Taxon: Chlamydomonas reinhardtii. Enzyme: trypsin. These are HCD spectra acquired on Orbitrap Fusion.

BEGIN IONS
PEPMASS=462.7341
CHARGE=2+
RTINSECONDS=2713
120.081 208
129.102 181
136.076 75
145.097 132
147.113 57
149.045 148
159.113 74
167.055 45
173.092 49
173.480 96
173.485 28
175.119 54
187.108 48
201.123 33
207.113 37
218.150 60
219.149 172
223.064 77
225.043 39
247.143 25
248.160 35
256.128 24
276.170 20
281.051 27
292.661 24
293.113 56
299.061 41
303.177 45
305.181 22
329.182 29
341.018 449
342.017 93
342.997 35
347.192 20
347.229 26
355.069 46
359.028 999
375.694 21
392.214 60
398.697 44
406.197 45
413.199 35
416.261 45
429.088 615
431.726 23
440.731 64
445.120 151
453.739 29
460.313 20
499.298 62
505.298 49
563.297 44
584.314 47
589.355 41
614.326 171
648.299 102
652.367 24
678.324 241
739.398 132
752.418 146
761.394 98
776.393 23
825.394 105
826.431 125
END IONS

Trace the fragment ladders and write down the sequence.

For precursor m/z 462.7341 and charge 2+: neutral mass 923.454 Da.

y series, read from the C-terminus, starting from water plus a proton (19.018):
y1 175.119: +156.101 = R
y2 303.177: +128.058 = Q
y3 416.261: +113.084 = L/I
y4 563.297: +147.036 = M(+15.99)
y5 678.324: +115.027 = D
y6 825.394: +147.070 = F
MH+ exceeds the last y ion by 99.07, corresponding to V

VFDM(ox)IQR, calculated mass 923.453 Da, is the peptide that was matched. The mass differences alone cannot distinguish L from I.

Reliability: 0.99
Assigned peaks:
120.081 imm F
175.119 y_1
219.149 a_2
247.143 b_2
303.177 y_2
413.199 y_6^2
416.261 y_3
499.298 y_4-64
563.297 y_4
614.326 y_5-64
678.324 y_5
761.394 y_6-64
825.394 y_6